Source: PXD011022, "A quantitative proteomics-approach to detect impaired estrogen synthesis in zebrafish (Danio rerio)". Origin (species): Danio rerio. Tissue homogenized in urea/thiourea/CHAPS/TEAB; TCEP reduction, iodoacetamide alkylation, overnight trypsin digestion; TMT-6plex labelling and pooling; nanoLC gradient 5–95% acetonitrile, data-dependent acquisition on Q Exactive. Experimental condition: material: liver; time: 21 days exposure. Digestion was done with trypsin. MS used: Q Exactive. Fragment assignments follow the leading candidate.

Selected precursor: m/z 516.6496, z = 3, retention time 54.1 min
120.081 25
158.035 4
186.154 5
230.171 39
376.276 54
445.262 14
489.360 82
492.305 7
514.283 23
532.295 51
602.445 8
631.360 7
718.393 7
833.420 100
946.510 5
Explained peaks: 230.171 whole tag; 376.276 y1; 445.262 b3; 489.360 y2; 514.283 b4-H2O; 532.295 b4; 602.445 y3; 631.360 b5; 718.393 b6; 833.420 b7; 946.510 b8
Candidates, best first:
1. [+229.1629]-SGASVSDLILK[+229.1629] | secure
Modified residues: a TMT 6/10/11-plex tag on the N-terminus and a TMT 6/10/11-plex tag on K11; Monoisotopic mass: 1546.9336 Da; Precursor mass error: -4.3 ppm; Intensity explained: 90%; Bond coverage: 8 of 10; Protein match: Histone H1/H5 family protein (si:ch211-103n10.5, A0AB13A3U5); Residues the ladder does not order: S1-A3